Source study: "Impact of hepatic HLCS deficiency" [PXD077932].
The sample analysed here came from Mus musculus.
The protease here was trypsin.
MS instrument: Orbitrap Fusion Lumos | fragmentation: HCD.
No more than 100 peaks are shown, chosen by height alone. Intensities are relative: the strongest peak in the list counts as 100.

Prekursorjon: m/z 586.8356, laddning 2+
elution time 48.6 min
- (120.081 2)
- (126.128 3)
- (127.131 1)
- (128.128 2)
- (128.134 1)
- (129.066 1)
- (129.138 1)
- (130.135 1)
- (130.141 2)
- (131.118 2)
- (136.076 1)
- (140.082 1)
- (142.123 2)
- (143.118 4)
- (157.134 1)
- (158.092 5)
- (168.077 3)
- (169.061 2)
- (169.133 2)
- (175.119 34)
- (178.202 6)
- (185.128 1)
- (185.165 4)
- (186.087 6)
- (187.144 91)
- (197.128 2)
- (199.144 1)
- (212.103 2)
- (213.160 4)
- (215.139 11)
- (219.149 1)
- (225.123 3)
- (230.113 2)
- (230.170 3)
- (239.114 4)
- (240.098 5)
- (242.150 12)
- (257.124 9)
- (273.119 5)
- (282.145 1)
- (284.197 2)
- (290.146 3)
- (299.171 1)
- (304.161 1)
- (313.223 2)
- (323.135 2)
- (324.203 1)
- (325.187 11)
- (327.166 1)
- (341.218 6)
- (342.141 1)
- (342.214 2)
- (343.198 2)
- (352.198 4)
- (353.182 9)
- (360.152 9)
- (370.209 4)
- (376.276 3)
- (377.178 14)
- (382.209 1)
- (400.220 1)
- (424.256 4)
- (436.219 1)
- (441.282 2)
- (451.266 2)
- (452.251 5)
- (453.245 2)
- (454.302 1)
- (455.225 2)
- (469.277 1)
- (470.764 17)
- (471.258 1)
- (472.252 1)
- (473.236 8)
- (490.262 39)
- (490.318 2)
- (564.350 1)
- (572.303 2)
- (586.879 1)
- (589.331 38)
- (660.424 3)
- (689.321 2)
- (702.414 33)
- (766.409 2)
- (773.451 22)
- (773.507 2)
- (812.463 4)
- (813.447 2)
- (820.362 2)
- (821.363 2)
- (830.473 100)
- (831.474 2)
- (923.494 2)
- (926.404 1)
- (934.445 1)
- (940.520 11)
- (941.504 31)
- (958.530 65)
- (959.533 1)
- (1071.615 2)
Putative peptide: TLQGALVLSDR
P(correct): 0.99
Also possible: none in contention
Theoretical neutral mass: 1171.6561 Da
Precursor mass error: +0.5 ppm
Matched intensity: 85%
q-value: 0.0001
From protein: Thymidine phosphorylase (Tymp, Q99N42)
Protein positions: 440-450
Taxon: Mus musculus
Neutral mass: 1171.657 Da
Order taken from the database: none
Peaks accounted for: {"175.119": "y1", "290.146": "y2", "377.178": "y3", "490.262": "y4", "589.331": "y5", "702.414": "y6", "773.451": "y7", "830.473": "y8", "958.530": "y9", "1071.615": "y10", "215.139": "b2", "343.198": "b3", "400.220": "b4", "471.258": "b5", "158.092": "y1-NH3", "273.119": "y2-NH3", "360.152": "y3-NH3", "472.252": "y4-H2O", "473.236": "y4-NH3", "572.303": "y5-NH3", "812.463": "y8-H2O", "813.447": "y8-NH3", "940.520": "y9-H2O", "941.504": "y9-NH3", "470.764": "y9-H2O++", "197.128": "b2-H2O", "325.187": "b3-H2O", "382.209": "b4-H2O", "453.245": "b5-H2O", "187.144": "a2", "129.066": "GA internal", "157.134": "AL-CO internal", "185.128": "AL internal", "185.165": "LV-CO internal", "186.087": "QG internal", "213.160": "LV internal", "242.150": "LQ internal", "257.124": "QGA internal", "284.197": "ALV internal", "299.171": "LQG internal", "341.218": "GALV internal", "370.209": "LQGA internal", "126.128": "reporter ion", "127.131": "reporter ion", "128.128": "reporter ion", "128.134": "reporter ion", "129.138": "reporter ion", "130.135": "reporter ion", "130.141": "reporter ion", "831.474": "y8 isotope", "959.533": "y9 isotope"}